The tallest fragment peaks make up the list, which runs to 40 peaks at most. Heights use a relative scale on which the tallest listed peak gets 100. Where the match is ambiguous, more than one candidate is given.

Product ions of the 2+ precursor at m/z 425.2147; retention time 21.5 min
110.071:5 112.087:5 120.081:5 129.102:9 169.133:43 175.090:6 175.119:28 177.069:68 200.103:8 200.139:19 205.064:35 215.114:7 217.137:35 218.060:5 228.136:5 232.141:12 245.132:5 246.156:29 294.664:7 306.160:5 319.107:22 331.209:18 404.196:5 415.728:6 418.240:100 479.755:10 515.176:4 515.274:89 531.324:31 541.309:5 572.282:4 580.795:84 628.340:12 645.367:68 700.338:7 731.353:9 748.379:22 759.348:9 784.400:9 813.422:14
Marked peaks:
m/z 175.119: y1
m/z 232.141: y2
m/z 331.209: y3
m/z 418.240: y4
m/z 531.324: y5
m/z 645.367: y6
m/z 748.379: y7
m/z 205.064: b2
m/z 319.107: b3
m/z 215.114: y2-NH3
m/z 628.340: y6-NH3
m/z 731.353: y7-NH3
m/z 177.069: a2
m/z 200.139: int NI-CO
m/z 218.060: int CN
m/z 228.136: int NI
m/z 112.087: imm R-NH3
Best candidate: TCNISVGR
Confidence: 0.99
Mods: none
Formula: C33H60N12O12S
Monoisotopic mass: 848.4174 Da
Bond coverage: 7 of 7
Order not shown by the fragments: none

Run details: Species listed for the study: Homo sapiens and Mus musculus. Sample conditions: strain: C57BL/6; material: cerebellum; genotype: wild type; extract: whole tissue lysate (8 M urea); method: Orbitrap Exploris 480. Proteolytic enzyme: trypsin. Acquired with HCD fragmentation.